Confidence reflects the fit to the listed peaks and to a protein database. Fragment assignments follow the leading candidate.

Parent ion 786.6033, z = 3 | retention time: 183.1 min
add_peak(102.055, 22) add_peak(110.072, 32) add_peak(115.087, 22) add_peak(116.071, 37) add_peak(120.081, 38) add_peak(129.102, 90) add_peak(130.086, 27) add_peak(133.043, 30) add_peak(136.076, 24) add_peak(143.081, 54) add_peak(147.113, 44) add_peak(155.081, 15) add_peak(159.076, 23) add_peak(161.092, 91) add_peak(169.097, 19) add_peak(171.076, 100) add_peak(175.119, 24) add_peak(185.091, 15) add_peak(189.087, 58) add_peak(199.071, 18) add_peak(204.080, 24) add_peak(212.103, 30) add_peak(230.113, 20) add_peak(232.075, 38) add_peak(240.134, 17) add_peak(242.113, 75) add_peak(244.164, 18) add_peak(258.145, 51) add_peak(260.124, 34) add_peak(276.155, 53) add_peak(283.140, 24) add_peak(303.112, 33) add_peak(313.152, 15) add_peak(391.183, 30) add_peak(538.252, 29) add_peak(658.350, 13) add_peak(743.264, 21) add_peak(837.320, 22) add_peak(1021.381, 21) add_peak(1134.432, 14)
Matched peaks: [(147.113, "y1 +K"), (276.155, "y2 +E"), (391.183, "y3 +D"), (538.252, "y4 +F"), (189.087, "b2 +TS"), (260.124, "b3 +A"), (129.102, "y1-18"), (130.086, "y1-17"), (258.145, "y2-18"), (837.320, "y7-98"), (171.076, "b2-18"), (242.113, "b3-18"), (313.152, "b4-18"), (161.092, "a2"), (115.087, "int AA-28"), (143.081, "int AA"), (159.076, "int SA"), (204.080, "int AC[+57.0215]-28"), (212.103, "int SAA-18"), (230.113, "int SAA"), (232.075, "int AC[+57.0215]"), (303.112, "int AAC[+57.0215]"), (102.055, "imm. E"), (120.081, "imm. F"), (133.043, "imm. C(cam)")]
Assignment: TSAAAC[+57.0215]AVT[+79.9663]DLS[+79.9663]DDS[+79.9663]DFDEK (prob. 0.75) / another sequence or form (prob. 0.25)
Observed mass: 2356.788 Da

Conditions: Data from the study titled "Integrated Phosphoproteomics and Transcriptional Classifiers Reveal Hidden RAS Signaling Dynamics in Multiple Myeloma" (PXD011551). The sample was sourced from Homo sapiens. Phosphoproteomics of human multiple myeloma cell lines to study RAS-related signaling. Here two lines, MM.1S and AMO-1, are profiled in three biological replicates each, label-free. The sample: health: multiple myeloma; strain: AMO-1; extract: phosphopeptide enrichment (Fe3+-IMAC). Enzymatic digestion was performed using trypsin. Instrument: Q Exactive Plus (fragmentation by HCD).